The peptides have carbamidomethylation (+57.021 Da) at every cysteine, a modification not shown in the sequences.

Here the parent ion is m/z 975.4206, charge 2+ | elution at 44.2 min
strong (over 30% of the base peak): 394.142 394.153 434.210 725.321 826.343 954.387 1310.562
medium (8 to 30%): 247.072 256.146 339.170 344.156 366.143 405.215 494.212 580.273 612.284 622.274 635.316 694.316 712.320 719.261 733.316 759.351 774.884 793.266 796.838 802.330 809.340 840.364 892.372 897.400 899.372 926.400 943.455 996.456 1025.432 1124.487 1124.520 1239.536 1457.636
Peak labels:
y6	725.321
y7	840.364
y9	954.387
y10	1025.432
y11	1124.487
y12	1239.536
y13	1310.562
y14	1457.636
b2	247.072
b3	394.142
b7	826.343
b9	996.456
b5-H2O	622.274
a3	366.143
Best hit: MDFVFADVAGGDGTYDNR (prob. 99%)
Modified residues: none | Formula: C84H120N22O30S | Calculated monoisotopic mass: 1948.8261 Da | Mass error: +0.3 ppm | Explained intensity: 50% | Measured neutral mass: 1948.827 Da

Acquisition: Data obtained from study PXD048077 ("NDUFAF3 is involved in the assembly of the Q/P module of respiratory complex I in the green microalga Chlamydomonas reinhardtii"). The biological source of the sample is Chlamydomonas reinhardtii. Sample conditions: material: purified mitochondria; extract: immunoprecipitation eluate. The digestion used trypsin. Instrument of acquisition: Q Exactive.